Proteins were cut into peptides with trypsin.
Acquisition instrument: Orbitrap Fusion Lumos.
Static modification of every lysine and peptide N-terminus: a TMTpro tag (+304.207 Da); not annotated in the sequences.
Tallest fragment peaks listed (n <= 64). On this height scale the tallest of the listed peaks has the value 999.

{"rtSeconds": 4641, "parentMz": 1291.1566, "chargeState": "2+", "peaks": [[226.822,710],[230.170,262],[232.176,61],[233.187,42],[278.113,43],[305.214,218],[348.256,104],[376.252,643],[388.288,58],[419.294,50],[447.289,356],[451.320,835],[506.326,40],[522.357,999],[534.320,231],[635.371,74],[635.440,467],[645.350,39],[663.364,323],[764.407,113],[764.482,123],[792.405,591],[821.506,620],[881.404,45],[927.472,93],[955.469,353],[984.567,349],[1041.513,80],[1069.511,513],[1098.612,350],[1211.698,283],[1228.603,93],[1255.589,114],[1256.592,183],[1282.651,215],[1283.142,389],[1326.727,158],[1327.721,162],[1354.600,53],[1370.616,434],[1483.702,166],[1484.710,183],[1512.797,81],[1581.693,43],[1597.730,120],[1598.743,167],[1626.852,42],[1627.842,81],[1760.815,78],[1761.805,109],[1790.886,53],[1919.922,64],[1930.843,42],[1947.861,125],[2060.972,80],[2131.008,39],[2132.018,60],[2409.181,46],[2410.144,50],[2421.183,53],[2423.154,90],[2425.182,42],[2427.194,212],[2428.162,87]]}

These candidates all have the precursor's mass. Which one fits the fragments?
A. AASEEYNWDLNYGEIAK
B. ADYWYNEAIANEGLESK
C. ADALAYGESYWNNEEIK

Answer: A (AASEEYNWDLNYGEIAK).

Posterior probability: 99%
What each peak is: {"522.357": "y2", "451.320": "y1", "376.252": "b1", "821.506": "y5", "792.405": "b5", "1069.511": "b7", "635.440": "y3", "1370.616": "b9", "1283.142": "p-NH3++ isotope", "447.289": "b2", "955.469": "b6", "1098.612": "y7", "984.567": "y6", "663.364": "b4", "1211.698": "y8", "534.320": "b3", "305.214": "cleaved tag", "1282.651": "p-NH3++", "1484.710": "b10 isotope", "1483.702": "b10", "1327.721": "y9 isotope", "1326.727": "y9", "764.482": "y4", "1255.589": "b8", "764.407": "a5", "1761.805": "b12 isotope", "348.256": "a1", "927.472": "a6", "1512.797": "y10", "1627.842": "y11 isotope", "1041.513": "a7", "1760.815": "b12", "635.371": "a4", "2132.018": "b16 isotope", "419.294": "a2", "278.113": "YN internal", "1626.852": "y11", "506.326": "a3", "2131.008": "b16", "645.350": "b4-H2O"}